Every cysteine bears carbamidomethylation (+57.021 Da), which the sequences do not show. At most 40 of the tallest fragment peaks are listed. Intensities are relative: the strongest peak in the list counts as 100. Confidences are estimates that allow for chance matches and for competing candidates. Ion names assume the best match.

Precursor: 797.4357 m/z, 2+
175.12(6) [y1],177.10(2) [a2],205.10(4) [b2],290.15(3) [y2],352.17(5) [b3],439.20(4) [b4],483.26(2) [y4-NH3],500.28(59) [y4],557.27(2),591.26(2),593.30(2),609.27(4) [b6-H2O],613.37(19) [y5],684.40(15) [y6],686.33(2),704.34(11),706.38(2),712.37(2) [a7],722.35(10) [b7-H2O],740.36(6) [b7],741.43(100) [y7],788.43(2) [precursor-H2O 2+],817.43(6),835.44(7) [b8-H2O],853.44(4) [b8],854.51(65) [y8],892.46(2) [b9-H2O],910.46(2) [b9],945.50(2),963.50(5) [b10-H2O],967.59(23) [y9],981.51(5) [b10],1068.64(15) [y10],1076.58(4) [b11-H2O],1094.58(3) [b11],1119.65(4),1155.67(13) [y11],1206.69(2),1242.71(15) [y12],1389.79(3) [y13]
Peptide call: GFFSSTLLGAIPIDR, probability 99%
Molecular formula: C74H116N18O21 | Monoisotopic mass: 1592.8562 Da | Explained intensity: 92% | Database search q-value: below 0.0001 | Protein match: 1-acyl-sn-glycerol-3-phosphate acyltransferase (plsC1, A0A0D8FU43) | Protein's organism: Ferrimicrobium acidiphilum | Order not fixed by the main ion series: G1-F2, P12-I13

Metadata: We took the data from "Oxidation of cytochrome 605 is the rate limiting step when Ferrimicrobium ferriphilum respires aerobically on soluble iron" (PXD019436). Sample: Ferrimicrobium acidiphilum DSM 19497. enzyme=trypsin. MS instrument: Orbitrap Fusion | fragmentation: HCD.